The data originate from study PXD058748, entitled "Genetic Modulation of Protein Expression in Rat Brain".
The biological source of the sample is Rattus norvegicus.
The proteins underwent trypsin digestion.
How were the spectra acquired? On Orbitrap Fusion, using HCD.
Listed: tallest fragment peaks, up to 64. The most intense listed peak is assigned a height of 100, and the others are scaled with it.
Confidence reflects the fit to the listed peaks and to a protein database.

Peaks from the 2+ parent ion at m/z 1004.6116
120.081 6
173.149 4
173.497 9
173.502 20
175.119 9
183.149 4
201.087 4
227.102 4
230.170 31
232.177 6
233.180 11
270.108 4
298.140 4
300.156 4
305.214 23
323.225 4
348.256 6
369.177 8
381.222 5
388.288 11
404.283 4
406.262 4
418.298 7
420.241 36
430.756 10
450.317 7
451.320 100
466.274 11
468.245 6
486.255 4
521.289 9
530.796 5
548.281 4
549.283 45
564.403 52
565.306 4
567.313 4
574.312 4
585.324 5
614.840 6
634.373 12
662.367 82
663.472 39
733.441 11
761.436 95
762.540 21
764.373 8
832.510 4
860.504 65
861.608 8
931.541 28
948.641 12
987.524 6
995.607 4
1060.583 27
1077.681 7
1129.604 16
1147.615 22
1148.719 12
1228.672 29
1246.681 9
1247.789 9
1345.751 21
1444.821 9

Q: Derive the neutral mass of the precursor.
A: The m/z less the proton mass (1.00728), all multiplied by 2, is 2007.209 Da.

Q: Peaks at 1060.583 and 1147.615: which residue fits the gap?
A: The spacing comes out at 87.032. That corresponds to serine (S), residue mass 87.032.

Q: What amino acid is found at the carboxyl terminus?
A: K (lysine).

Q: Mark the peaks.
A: 451.32 [y1], 564.40 [y2], 663.47 [y3], 762.54 [y4], 861.61 [y5], 948.64 [y6], 1077.68 [y7], 1148.72 [y8], 1247.79 [y9], 420.24 [b1], 549.28 [b2], 662.37 [b3], 761.44 [b4], 860.50 [b5], 931.54 [b6], 1060.58 [b7], 1147.62 [b8], 1246.68 [b9], 1345.75 [b10], 1444.82 [b11], 1129.60 [b8-H2O], 1228.67 [b9-H2O], 521.29 [a2], 634.37 [a3], 733.44 [a4], 832.51 [a5], 995.61 [precursor-H2O++], 201.09 [int AE], 300.16 [int VAE], 305.21 [cleaved tag]

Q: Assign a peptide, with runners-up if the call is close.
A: (+304.21)-DELVVAESVVVIK(+304.21) (prob. 90%); (+304.21)-DEIVVAESVVVIK(+304.21) (prob. 10%)

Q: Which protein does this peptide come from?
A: AP-3 complex subunit beta (Ap3b2, A0ABK0LE23), residues 502 to 514 (shared; other genes: 1).